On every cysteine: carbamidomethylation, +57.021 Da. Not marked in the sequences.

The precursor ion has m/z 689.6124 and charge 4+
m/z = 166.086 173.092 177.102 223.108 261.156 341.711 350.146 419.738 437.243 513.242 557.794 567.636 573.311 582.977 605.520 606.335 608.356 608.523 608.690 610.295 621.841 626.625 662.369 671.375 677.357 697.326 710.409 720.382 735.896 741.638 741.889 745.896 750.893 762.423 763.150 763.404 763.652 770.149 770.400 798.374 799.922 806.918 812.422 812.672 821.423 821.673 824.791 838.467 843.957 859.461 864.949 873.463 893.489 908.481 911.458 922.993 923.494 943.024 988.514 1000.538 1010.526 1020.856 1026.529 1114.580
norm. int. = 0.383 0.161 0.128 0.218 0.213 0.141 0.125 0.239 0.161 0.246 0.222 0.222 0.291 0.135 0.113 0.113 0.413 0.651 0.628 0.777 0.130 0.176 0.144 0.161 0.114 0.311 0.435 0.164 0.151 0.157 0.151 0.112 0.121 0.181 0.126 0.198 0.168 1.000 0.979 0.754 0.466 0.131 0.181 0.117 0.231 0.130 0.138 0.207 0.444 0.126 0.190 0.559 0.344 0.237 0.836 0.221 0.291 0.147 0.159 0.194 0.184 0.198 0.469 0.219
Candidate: GIFRVHQFEKVEQFVLTSPHDNK, 99%
Modifications: none; Calculated monoisotopic mass: 2754.4242 Da; Precursor mass error: -1.3 ppm; Backbone bonds with an ion: 14 of 22; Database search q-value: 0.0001; Protein: serine--tRNA ligase (SerRS, Q9VQL1); Organism: Drosophila melanogaster; Measured neutral mass: 2754.420 Da
Peak annotations:
261.156: y2
350.146: internal PHD
419.738: b7++
513.242: y4
557.794: b9++
610.295: y5
621.841: b10++
662.369: b11-H2O++
671.375: b11++
697.326: y6
710.409: b6
735.896: b12++
798.374: y7
799.922: b13++
812.422: y14-H2O++
838.467: b7
864.949: b14-NH3++
873.463: b14++
911.458: y8
922.993: b15++
923.494: b15++ iso1
1010.526: y9
1114.580: b9

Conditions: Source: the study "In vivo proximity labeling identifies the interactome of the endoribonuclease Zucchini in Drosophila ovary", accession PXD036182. This one is from Drosophila melanogaster. TurboID proximity labeling in Drosophila ovaries was used to map the proximal proteome of the piRNA biogenesis endoribonuclease Zucchini (Zuc). Biotinylated peptides from ovaries expressing Zuc-TurboID were compared with a control TurboID construct, here a nuclear export signal (NES) TurboID. Digestion: trypsin. Mass spectrometer: Orbitrap Eclipse. Fragmentation method: HCD.